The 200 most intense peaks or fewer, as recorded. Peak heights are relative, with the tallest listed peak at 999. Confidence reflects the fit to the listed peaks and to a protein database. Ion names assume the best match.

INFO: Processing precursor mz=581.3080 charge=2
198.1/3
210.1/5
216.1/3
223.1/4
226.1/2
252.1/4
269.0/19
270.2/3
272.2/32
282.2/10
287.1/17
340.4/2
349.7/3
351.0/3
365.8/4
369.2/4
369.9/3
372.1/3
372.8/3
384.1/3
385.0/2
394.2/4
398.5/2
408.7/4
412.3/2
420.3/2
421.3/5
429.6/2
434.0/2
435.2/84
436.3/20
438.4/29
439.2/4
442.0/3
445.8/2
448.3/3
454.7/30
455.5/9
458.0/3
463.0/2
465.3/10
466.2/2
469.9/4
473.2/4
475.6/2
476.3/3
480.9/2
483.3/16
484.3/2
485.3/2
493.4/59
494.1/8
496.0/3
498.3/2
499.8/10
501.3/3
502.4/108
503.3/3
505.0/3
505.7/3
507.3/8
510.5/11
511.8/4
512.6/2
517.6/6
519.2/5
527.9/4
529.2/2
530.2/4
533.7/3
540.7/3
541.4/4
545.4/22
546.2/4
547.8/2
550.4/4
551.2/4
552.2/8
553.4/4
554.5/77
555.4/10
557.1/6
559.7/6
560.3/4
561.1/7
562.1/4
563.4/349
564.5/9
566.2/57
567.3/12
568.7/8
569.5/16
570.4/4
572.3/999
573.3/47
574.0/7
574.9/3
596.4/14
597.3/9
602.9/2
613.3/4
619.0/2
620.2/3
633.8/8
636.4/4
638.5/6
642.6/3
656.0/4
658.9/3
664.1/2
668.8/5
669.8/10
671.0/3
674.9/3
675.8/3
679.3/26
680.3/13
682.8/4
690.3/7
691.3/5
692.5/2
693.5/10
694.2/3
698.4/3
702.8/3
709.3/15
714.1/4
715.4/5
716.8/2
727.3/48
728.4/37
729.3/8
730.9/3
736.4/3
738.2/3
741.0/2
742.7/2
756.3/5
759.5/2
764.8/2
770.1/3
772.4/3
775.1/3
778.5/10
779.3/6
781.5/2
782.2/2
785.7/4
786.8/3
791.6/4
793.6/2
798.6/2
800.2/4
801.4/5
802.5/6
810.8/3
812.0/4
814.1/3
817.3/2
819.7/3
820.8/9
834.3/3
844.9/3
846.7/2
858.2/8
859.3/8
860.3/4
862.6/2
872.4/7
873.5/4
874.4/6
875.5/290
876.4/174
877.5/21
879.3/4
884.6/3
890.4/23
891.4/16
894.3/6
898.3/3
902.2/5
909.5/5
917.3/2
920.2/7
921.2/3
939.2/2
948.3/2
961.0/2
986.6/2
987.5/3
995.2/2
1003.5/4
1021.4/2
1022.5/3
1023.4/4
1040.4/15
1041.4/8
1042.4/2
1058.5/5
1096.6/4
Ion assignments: 272.2 y2 | 435.2 y3 | 436.3 y3 M+1 | 438.4 y7++ | 502.4 y8++ | 566.2 y4 | 567.3 y4 M+1 | 572.3 precursor-H2O++ | 679.3 y5 | 680.3 y5 M+1 | 727.3 b7 | 875.5 y7 | 876.4 y7 M+1 | 890.4 b8 | 891.4 b8 M+1
Proposed peptides:
#1 ASQPVLMYPR 99%
Modifications: none | Theoretical neutral mass: 1160.6012 Da | Bond coverage: 6 of 9 | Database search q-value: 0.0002 | Protein: Uncharacterized protein (CHLRE_17g696550v5, A0A2K3CNM3) | Protein positions: 214-223

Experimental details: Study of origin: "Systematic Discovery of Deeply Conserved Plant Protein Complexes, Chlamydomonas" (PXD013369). Sample organism: Chlamydomonas reinhardtii. The sample: run type: fraction series; strain: UTEX 2337 (cell wall-less); material: whole cells; extract: nuclear extract (CelLytic PN kit); method: size exclusion fractionation (BioSep-SEC-s4000), Orbitrap Fusion; fraction: 14. Proteolysis: trypsin. Fragments were measured at unit resolution, so match them within 0.5 m/z.